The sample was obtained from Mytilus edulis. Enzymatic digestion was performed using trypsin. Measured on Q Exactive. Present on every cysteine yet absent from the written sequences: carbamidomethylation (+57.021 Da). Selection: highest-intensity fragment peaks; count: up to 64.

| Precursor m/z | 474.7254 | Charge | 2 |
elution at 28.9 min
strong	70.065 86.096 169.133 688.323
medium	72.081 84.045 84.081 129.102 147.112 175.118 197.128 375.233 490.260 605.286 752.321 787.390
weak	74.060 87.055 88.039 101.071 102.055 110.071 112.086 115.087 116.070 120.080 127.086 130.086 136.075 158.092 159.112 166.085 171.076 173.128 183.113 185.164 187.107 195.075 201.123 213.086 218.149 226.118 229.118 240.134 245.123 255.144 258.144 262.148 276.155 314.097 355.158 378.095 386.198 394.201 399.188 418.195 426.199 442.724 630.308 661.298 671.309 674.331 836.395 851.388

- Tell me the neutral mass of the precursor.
  947.436 Da, from (m/z − 1.00728) × 2.

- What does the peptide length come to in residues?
  The peptide is 8 residues long.

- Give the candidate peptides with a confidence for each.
  PVM(+15.99)DDLSR
Estimated probability: 99%

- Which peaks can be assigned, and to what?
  [(70.07, "imm P"), (72.08, "imm V"), (86.10, "imm L/I"), (88.04, "imm D"), (112.09, "imm R-17"), (158.09, "y(1)-17"), (169.13, "a(2)"), (173.13, "internal LS-28"), (175.12, "y(1)"), (183.11, "internal LS-18"), (197.13, "b(2)"), (201.12, "internal LS"), (229.12, "internal DL"), (245.12, "y(2)-17"), (262.15, "y(2)"), (375.23, "y(3)"), (378.10, "internal M(+15.99)DD"), (394.20, "y(7)-64(2+)"), (426.20, "y(7)(2+)"), (442.72, "p-64(2+)"), (490.26, "y(4)"), (605.29, "y(5)"), (688.32, "y(6)-64"), (752.32, "y(6)"), (787.39, "y(7)-64"), (851.39, "y(7)")]

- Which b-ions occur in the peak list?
  b2.

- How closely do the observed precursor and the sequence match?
  By calculation the m/z is 474.7264, which means an error of -2.1 ppm.

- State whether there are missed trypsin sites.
  Zero.

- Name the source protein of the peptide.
  Tyrosine-protein kinase (MEDL_6393, A0A8S3Q462), residues 238 to 245.